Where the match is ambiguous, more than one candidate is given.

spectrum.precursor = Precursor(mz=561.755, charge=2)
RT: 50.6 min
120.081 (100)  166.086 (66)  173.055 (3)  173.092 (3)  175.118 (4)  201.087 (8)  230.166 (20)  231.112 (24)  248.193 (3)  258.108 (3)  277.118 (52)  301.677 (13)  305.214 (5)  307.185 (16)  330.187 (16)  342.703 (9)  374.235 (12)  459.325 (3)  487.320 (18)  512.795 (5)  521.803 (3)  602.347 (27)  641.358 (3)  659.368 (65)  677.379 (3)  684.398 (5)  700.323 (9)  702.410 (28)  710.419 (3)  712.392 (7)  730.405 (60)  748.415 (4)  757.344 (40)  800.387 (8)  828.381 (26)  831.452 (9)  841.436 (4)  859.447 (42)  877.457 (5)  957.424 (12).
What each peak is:
ion	m/z
y1 +F	166.086
b3 +(+304.21)-S(+79.97)LD	700.323
b4 +G	757.344
b5 +A	828.381
b6 +E	957.424
y2-H2O	277.118
b2-H3PO4	487.320
b3-H3PO4	602.347
b4-H3PO4	659.368
b5-H3PO4	730.405
b6-H3PO4	859.447
a5	800.387
internal DG	173.055
internal AE-CO	173.092
internal AE	201.087
internal GAE	258.108
F immonium	120.081
intact tag	305.214
Interpretation: (+304.21)-S(+79.97)LDGAEF, 99%
Elemental formula: C40[13C]7H73N8[15N]2O19P; Calculated monoisotopic mass: 1121.4967 Da; Intensity explained: 73%; Bonds covered: 4 of 6; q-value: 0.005; Protein match: Band 4.1-like protein 1 (EPB41L1, Q9H4G0); Position in protein: 430-436; Protein's organism: Homo sapiens; Neutral mass: 1121.495 Da; Peptide ends: one end was not made by the enzyme

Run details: Source organism: Homo sapiens. Recorded for this sample: run type: fraction series; extract: Fe-NTA phosphopeptide enrichment; fraction: 17. The proteins had been digested by trypsin. Fragmentation by HCD; spectra measured on Orbitrap Ascend.